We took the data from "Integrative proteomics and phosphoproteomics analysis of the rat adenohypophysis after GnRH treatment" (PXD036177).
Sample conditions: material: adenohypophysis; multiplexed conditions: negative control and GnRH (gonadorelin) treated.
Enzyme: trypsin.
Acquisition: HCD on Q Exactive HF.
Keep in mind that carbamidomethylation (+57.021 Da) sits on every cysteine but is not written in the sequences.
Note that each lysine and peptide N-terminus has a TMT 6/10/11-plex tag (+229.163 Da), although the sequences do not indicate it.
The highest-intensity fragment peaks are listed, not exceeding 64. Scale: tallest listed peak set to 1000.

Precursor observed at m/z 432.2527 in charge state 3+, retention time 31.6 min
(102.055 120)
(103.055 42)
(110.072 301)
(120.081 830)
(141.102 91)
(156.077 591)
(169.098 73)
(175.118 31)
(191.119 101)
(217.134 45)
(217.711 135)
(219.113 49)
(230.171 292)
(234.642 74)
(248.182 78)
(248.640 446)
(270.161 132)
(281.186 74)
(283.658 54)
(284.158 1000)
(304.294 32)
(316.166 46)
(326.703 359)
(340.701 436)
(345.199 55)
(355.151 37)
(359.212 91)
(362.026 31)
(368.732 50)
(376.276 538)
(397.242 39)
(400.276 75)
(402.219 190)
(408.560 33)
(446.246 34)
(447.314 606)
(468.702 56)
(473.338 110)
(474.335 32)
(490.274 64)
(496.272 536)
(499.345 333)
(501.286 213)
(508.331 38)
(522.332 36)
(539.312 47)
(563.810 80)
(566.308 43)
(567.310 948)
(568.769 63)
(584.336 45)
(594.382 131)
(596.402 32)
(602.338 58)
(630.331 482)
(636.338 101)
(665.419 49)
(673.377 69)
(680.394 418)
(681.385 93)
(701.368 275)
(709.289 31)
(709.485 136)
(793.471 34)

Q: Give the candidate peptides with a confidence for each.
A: GDVEAFAK [almost certain]

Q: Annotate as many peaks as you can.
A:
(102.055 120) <imm(E)>
(103.055 42) <none>
(110.072 301) <none>
(120.081 830) <imm(F)>
(141.102 91) <none>
(156.077 591) <none>
(169.098 73) <none>
(175.118 31) <none>
(191.119 101) <none>
(217.134 45) <none>
(217.711 135) <none>
(219.113 49) <none>
(230.171 292) <whole tag>
(234.642 74) <none>
(248.182 78) <none>
(248.640 446) <none>
(270.161 132) <none>
(281.186 74) <none>
(283.658 54) <none>
(284.158 1000) <none>
(304.294 32) <none>
(316.166 46) <none>
(326.703 359) <none>
(340.701 436) <none>
(345.199 55) <none>
(355.151 37) <none>
(359.212 91) <none>
(362.026 31) <none>
(368.732 50) <none>
(376.276 538) <y1>
(397.242 39) <none>
(400.276 75) <none>
(402.219 190) <b2>
(408.560 33) <none>
(446.246 34) <none>
(447.314 606) <y2>
(468.702 56) <none>
(473.338 110) <none>
(474.335 32) <none>
(490.274 64) <none>
(496.272 536) <y7-NH3++>
(499.345 333) <none>
(501.286 213) <b3>
(508.331 38) <none>
(522.332 36) <none>
(539.312 47) <none>
(563.810 80) <none>
(566.308 43) <none>
(567.310 948) <none>
(568.769 63) <none>
(584.336 45) <none>
(594.382 131) <y3>
(596.402 32) <none>
(602.338 58) <a4>
(630.331 482) <b4>
(636.338 101) <none>
(665.419 49) <y4>
(673.377 69) <a5>
(680.394 418) <none>
(681.385 93) <none>
(701.368 275) <b5>
(709.289 31) <none>
(709.485 136) <none>
(793.471 34) <none>

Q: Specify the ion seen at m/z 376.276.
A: The signal at m/z 376.276 is annotated y1: the last residue (K), charge 1+.

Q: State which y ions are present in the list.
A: y1, y2, y3 and y4.